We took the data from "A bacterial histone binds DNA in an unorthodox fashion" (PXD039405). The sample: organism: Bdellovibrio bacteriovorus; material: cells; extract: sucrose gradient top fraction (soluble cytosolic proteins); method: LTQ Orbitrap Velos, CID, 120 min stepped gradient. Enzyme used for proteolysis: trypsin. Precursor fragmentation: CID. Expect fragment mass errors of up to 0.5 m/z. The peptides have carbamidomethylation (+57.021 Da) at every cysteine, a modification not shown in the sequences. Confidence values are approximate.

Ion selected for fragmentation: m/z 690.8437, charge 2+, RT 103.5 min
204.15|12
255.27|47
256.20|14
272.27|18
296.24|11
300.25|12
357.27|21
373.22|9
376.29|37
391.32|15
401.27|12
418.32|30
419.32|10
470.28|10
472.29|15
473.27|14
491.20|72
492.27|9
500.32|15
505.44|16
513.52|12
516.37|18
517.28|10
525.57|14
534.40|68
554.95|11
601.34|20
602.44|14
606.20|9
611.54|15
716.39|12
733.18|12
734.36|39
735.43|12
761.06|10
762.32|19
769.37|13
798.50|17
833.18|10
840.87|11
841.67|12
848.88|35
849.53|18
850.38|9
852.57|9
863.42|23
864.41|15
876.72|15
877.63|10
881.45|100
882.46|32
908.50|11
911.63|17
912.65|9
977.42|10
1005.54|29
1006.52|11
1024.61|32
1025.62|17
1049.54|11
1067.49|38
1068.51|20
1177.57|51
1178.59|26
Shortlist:
1) LSLWFDKN[Deamidated]GDGK [99%]
Modifications: deamidation on N8 | Precursor mass error: +0.5 ppm | From protein: EF-hand domain-containing protein (Bd2723, Q6MJP7) | Species: Bdellovibrio bacteriovorus | Residues the ladder does not order: L1-L3, G9-D10, G11-K12
Marked peaks: 204.15 = y2 +GK, 376.29 = y4 +GD, 491.20 = y5 +N[Deamidated], 734.36 = y7 +DK, 881.45 = y8 +F, 1067.49 = y9 +W, 534.40 = y9(2+), 500.32 = b4, 762.32 = b6 +FD, 1005.54 = b8 +KN[Deamidated], 1177.57 = b10 +GD, 601.34 = y6-H2O, 716.39 = y7-H2O, 863.42 = y8-H2O, 296.24 = b3-H2O, 472.29 = a4, 492.27 = y5 M+1, 735.43 = y7 M+1, 882.46 = y8 M+1, 1006.52 = b8 M+1, 1068.51 = y9 M+1, 1178.59 = b10 M+1